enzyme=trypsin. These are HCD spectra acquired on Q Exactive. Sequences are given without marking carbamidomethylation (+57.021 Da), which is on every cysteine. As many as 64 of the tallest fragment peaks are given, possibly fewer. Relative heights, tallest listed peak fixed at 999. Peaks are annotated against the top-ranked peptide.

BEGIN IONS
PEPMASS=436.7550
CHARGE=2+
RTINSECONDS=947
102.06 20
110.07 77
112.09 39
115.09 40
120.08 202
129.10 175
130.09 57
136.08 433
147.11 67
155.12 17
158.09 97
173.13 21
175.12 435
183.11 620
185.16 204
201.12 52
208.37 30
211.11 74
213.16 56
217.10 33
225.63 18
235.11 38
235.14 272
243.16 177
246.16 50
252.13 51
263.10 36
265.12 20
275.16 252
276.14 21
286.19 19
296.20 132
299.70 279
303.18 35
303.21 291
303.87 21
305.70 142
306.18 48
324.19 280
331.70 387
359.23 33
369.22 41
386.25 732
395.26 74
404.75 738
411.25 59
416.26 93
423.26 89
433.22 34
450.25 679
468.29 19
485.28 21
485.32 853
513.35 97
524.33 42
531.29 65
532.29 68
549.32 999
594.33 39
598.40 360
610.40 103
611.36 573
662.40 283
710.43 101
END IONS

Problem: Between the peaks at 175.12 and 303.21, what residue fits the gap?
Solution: Here the gap is 128.09, a match for lysine (K) with its residue mass of 128.09.

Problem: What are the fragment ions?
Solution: y(1) = 175.12 | y(2) = 303.21 | y(3) = 450.25 | y(4) = 549.32 | y(4)²⁺ = 275.16 | y(5) = 662.40 | y(5)²⁺ = 331.70 | b(2) = 211.11 | b(3) = 324.19 | b(4) = 423.26 | y(1)-NH3 = 158.09 | y(2)-NH3 = 286.19 | y(3)-CH4SO = 386.25 | y(3)-NH3 = 433.22 | y(4)-CH4SO = 485.32 | y(4)-NH3 = 532.29 | y(4)-CH4SO²⁺ = 243.16 | y(5)-CH4SO = 598.40 | y(5)-CH4SO²⁺ = 299.70 | b(3)-H2O = 306.18 | a(2) = 183.11 | a(3) = 296.20 | a(4) = 395.26 | parent-CH4SO²⁺ = 404.75 | internal-VI-CO = 185.16 | internal-VI = 213.16 | internal-M(+15.99)K = 276.14 | imm(R-NH3) = 112.09

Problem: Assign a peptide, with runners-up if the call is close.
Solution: {"(-17.03)-QVIVM(+15.99)KR": "confident, 99%"}

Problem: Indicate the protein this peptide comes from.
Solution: NAD(P) transhydrogenase, mitochondrial (NNT, Q13423), residues 1037 to 1043.